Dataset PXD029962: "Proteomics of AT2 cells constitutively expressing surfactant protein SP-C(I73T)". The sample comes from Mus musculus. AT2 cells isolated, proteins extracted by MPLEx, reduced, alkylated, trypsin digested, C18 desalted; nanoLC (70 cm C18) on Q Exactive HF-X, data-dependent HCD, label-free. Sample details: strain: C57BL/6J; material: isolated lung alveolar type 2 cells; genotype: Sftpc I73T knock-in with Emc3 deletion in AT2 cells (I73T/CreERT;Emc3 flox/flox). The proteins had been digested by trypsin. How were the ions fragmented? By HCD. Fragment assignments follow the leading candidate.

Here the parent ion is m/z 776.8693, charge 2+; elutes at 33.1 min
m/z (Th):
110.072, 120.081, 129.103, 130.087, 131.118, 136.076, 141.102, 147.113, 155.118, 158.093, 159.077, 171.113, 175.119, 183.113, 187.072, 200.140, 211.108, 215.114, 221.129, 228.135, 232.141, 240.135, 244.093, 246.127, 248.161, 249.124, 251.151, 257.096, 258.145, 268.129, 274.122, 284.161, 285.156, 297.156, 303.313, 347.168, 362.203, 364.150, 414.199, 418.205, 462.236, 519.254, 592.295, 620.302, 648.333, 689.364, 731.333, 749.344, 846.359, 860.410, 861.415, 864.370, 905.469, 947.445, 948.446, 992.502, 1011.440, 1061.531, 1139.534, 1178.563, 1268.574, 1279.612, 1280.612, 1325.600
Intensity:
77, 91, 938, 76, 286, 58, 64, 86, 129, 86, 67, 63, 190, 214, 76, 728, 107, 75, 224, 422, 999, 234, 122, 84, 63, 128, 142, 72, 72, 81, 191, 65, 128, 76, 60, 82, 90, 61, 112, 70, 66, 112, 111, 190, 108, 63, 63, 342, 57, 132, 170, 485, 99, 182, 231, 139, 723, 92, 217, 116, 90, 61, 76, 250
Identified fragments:
175.119	y1 +R
232.141	y2 +G
347.168	y3 +D
418.205	y4 +A
519.254	y5 +T
620.302	y6 +T
749.344	y7 +E
864.370	y8 +D
1011.440	y9 +F
1139.534	y10 +K
1268.574	y11 +E
1325.600	y12 +G
228.135	b2 +NL
285.156	b3 +G
414.199	b4 +E
689.364	b6 +KF
158.093	y1-NH3
215.114	y2-NH3
731.333	y7-H2O
846.359	y8-H2O
211.108	b2-NH3
268.129	b3-NH3
200.140	a2
159.077	internal GE-CO
171.113	internal LG
187.072	internal GE
240.135	internal EK-H2O
244.093	internal ADG
258.145	internal EK
462.236	internal GEKF
120.081	immonium F
Assignment: NLGEKFDETTADGR (secure)
Precursor mass error: +4.8 ppm; Matched intensity: 58%; Cleavages seen: 12 of 13; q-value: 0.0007; Source protein: Fatty acid-binding protein 5 (Fabp5, Q05816); Peptide ends: one end was not made by the enzyme